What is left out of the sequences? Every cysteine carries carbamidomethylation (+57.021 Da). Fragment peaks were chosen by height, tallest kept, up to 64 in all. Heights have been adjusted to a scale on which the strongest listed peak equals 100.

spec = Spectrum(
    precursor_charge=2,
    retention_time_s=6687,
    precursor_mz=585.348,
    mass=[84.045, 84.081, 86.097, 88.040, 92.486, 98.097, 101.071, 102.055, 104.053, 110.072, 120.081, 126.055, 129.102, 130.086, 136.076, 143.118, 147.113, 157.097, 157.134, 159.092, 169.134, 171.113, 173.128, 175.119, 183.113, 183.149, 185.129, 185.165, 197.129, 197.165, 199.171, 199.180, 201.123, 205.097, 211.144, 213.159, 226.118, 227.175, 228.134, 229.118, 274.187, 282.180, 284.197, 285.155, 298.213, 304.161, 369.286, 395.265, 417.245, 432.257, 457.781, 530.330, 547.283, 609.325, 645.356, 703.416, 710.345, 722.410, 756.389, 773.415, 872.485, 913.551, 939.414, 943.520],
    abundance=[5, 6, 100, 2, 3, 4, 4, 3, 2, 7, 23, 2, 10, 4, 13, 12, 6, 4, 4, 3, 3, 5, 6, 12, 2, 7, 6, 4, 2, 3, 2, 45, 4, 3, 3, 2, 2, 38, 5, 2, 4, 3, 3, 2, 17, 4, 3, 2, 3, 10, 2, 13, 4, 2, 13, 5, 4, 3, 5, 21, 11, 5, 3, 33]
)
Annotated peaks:
  175.119 y1 +R
  304.161 y2 +E
  417.245 y3 +L
  530.330 y4 +L
  645.356 y5 +D
  773.415 y6 +Q
  872.485 y7 +V
  943.520 y8 +A
  227.175 b2 +LL
  298.213 b3 +A
  756.389 y6-NH3
  199.180 a2
  143.118 internal-AV-CO
  157.134 internal-LA-CO
  171.113 internal-AV
  185.129 internal-LA
  201.123 internal-DL-CO
  228.134 internal-VQ
  229.118 internal-DL
  284.197 internal-LAV
  84.045 Imm-E-H2O
  86.097 Imm-L/I
  88.040 Imm-D
  101.071 Imm-Q
  102.055 Imm-E
Match: LLAVQDLLER, 99%
Calculated monoisotopic mass: 1168.6816 Da
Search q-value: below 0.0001
From protein: Endonuclease/exonuclease/phosphatase family domain-containing protein 1 (eepd1, A0A8C4GMF8)
Observed mass: 1168.681 Da
Residues whose order the peaks leave open: none

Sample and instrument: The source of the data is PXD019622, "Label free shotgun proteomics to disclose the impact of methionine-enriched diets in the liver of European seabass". Sample from Dicentrarchus labrax. Sample details: material: liver; time: 85 days of feeding. Digestion of the proteins employed trypsin. Acquisition was done on Q Exactive.